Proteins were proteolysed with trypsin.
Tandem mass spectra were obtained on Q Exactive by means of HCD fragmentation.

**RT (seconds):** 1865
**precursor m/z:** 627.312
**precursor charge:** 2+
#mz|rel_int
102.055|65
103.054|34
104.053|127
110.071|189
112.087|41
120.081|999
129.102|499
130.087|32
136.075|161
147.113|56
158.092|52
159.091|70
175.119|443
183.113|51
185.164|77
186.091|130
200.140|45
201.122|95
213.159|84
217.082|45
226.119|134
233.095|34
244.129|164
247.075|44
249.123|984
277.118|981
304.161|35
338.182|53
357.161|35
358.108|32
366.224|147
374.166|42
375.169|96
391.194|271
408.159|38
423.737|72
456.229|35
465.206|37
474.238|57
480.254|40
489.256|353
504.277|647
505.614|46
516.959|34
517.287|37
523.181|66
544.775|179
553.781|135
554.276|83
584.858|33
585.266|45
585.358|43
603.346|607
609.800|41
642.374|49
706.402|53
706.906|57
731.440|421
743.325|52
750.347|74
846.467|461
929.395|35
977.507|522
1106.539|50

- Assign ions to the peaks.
  m/z 175.119: y1
m/z 304.161: y2
m/z 391.194: y3
m/z 504.277: y4
m/z 603.346: y5
m/z 731.440: y6
m/z 366.224: y6++
m/z 846.467: y7
m/z 423.737: y7++
m/z 977.507: y8
m/z 489.256: y8++
m/z 553.781: y9++
m/z 277.118: b2
m/z 408.159: b3
m/z 523.181: b4
m/z 750.347: b6
m/z 158.092: y1-NH3
m/z 374.166: y3-NH3
m/z 480.254: y8-H2O++
m/z 544.775: y9-H2O++
m/z 249.123: a2
m/z 183.113: int. LS-H2O
m/z 185.164: int. VL-CO
m/z 201.122: int. LS
m/z 213.159: int. VL
m/z 217.082: int. SE
m/z 244.129: int. DK
m/z 247.075: int. MD
m/z 375.169: int. MDK
m/z 474.238: int. MDKV
m/z 102.055: imm(E)
m/z 104.053: imm(M)
m/z 112.087: imm(R-NH3)
m/z 120.081: imm(F)

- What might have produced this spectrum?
  FEMDKVLSER, confident

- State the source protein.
  Complement C3 (LOC106595495, A0A1S3QRL5), residues 1432 to 1441 (not unique: other genes encoding it, 2).